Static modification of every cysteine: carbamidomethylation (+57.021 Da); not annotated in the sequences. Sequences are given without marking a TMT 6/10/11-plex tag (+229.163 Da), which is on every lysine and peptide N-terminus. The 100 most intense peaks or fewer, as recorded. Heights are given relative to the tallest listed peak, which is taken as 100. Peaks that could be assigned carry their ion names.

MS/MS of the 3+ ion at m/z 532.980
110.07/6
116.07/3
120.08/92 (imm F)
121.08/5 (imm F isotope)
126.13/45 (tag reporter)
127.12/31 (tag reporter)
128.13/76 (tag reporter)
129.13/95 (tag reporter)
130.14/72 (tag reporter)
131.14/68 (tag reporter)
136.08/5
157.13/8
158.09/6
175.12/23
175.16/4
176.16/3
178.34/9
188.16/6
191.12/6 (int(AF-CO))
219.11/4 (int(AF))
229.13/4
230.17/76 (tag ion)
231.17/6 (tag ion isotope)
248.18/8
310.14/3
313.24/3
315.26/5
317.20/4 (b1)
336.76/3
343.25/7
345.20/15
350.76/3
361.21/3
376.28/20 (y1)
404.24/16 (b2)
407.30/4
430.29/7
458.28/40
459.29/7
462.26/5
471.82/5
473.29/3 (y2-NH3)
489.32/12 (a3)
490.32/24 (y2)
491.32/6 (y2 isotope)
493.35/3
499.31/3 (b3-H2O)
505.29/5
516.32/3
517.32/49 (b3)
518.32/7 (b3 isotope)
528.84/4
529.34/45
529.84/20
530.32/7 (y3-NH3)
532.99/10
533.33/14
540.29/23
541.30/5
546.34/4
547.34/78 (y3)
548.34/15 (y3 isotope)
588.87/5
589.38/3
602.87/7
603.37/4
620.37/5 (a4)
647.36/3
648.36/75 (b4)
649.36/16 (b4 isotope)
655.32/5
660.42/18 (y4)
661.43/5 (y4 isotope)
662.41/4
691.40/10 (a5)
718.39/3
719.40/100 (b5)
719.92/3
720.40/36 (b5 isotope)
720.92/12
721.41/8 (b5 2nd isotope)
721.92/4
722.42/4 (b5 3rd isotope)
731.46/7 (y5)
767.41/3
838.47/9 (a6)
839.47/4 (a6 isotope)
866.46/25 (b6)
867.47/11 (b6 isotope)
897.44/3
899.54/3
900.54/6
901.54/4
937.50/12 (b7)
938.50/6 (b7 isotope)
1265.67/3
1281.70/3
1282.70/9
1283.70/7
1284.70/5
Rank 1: SSIMAFAIGNK - 99%
Calculated monoisotopic mass: 1595.9111 Da | Share of listed intensity explained: 73% | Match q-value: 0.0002 | Observed mass: 1595.918 Da

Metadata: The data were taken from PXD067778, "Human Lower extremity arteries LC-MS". Species of origin: Homo sapiens. Recorded for this sample: material: lower extremity artery. Protease for the digest: trypsin. Instrument = TripleTOF 5600; fragmentation = HCD.